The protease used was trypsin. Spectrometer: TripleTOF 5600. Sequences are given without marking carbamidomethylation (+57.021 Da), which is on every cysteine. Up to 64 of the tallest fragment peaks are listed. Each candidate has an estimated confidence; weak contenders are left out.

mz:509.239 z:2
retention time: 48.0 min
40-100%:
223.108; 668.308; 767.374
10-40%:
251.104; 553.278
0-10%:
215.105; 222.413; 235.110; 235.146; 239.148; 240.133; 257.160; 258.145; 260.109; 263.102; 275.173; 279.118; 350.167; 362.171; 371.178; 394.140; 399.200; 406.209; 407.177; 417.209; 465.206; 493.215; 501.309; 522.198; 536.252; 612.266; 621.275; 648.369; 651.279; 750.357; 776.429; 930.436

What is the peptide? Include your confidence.
SYVDFMQK (99%)

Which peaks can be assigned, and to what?
275.173 y2+, 406.209 y3+, 553.278 y4+, 668.308 y5+, 767.374 y6+, 930.436 y7+, 251.104 b2+, 350.167 b3+, 465.206 b4+, 612.266 b5+, 257.160 y2-H2O+, 258.145 y2-NH3+, 536.252 y4-NH3+, 651.279 y5-NH3+, 750.357 y6-NH3+, 223.108 a2+, 263.102 DF internal, 279.118 FM internal, 362.171 VDF internal, 394.140 DFM internal, 407.177 FMQ internal, 522.198 DFMQ internal

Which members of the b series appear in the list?
b2, b3, b4 and b5.

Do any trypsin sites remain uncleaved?
Missed sites: 0.

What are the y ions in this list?
y2, y3, y4, y5, y6 and y7.

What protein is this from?
Alpha-L-fucosidase (fuca2, A0A8C7RUE2), residues 92 to 99 (shared; other genes: 1).